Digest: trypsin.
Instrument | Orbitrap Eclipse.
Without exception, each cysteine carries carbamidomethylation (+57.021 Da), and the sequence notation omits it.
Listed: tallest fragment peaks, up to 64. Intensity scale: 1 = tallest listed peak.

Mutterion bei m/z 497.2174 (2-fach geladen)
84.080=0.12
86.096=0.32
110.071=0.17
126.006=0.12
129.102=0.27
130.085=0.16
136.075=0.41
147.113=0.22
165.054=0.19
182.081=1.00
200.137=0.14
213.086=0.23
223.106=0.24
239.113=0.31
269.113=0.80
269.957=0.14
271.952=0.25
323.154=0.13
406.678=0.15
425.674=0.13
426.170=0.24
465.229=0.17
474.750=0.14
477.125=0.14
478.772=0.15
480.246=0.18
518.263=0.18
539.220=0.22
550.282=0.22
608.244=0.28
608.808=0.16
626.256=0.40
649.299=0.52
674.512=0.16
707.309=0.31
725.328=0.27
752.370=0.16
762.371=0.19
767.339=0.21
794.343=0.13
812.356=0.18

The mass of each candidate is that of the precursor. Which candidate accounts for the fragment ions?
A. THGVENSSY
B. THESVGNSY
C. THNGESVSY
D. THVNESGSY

Choice C (THNGESVSY). The b and y ion matches total 6 for A, 6 for B, 8 for C and 6 for D.

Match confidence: 0.99
Fragment matches: {"110.071": "imm. H", "136.075": "imm. Y", "182.081": "y1", "239.113": "b2", "269.113": "y2", "406.678": "b8^2", "539.220": "b5", "608.244": "b6-18", "626.256": "b6", "707.309": "b7-18", "725.328": "b7", "794.343": "b8-18", "812.356": "b8"}